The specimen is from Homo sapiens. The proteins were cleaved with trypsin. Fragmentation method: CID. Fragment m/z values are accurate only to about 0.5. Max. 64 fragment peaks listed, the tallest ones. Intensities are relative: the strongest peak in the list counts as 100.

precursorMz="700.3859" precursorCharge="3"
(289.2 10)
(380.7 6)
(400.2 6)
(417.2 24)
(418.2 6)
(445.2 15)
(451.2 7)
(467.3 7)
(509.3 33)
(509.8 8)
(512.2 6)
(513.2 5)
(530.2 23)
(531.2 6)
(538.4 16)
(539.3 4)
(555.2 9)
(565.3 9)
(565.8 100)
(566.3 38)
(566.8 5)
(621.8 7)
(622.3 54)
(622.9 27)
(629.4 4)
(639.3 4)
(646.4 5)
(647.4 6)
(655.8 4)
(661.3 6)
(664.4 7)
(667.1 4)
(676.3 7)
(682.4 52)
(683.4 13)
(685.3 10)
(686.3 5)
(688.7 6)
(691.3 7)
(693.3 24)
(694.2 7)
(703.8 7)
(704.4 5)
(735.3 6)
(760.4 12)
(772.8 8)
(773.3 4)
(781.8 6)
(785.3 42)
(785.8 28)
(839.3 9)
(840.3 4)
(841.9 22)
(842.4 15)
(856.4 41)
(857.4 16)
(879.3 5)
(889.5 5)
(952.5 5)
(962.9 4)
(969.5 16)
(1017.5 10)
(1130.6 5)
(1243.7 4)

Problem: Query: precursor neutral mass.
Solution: The m/z less the proton mass (1.00728), all multiplied by 3, is 2098.136 Da.

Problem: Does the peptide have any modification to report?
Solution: Yes, specifically a TMTpro tag on the N-terminus.

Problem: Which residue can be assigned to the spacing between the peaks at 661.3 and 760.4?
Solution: The spacing comes out at 99.1. That corresponds to valine (V), residue mass 99.1.

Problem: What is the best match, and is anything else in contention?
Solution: [TMTpro]-LNEVEQLLYYLQNR, 99%

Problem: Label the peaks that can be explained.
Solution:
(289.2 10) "y2"
(380.7 6) "none"
(400.2 6) "y3-17"
(417.2 24) "y3"
(418.2 6) "none"
(445.2 15) "b5^2"
(451.2 7) "none"
(467.3 7) "none"
(509.3 33) "b6^2"
(509.8 8) "none"
(512.2 6) "y4-18"
(513.2 5) "none"
(530.2 23) "y4"
(531.2 6) "y4 isotope"
(538.4 16) "none"
(539.3 4) "none"
(555.2 9) "none"
(565.3 9) "none"
(565.8 100) "b7^2"
(566.3 38) "none"
(566.8 5) "none"
(621.8 7) "none"
(622.3 54) "b8^2"
(622.9 27) "none"
(629.4 4) "none"
(639.3 4) "none"
(646.4 5) "none"
(647.4 6) "none"
(655.8 4) "none"
(661.3 6) "b3"
(664.4 7) "none"
(667.1 4) "none"
(676.3 7) "y5-17"
(682.4 52) "none"
(683.4 13) "none"
(685.3 10) "none"
(686.3 5) "none"
(688.7 6) "none"
(691.3 7) "none"
(693.3 24) "y5"
(694.2 7) "y5 isotope"
(703.8 7) "b9^2"
(704.4 5) "none"
(735.3 6) "none"
(760.4 12) "b4"
(772.8 8) "none"
(773.3 4) "none"
(781.8 6) "none"
(785.3 42) "b10^2"
(785.8 28) "none"
(839.3 9) "y6-17"
(840.3 4) "y6-17 isotope"
(841.9 22) "none"
(842.4 15) "b11^2"
(856.4 41) "y6"
(857.4 16) "y6 isotope"
(879.3 5) "none"
(889.5 5) "b5"
(952.5 5) "y7-17"
(962.9 4) "none"
(969.5 16) "y7"
(1017.5 10) "b6"
(1130.6 5) "b7"
(1243.7 4) "b8"

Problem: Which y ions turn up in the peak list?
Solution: y2, y3, y4, y5, y6 and y7.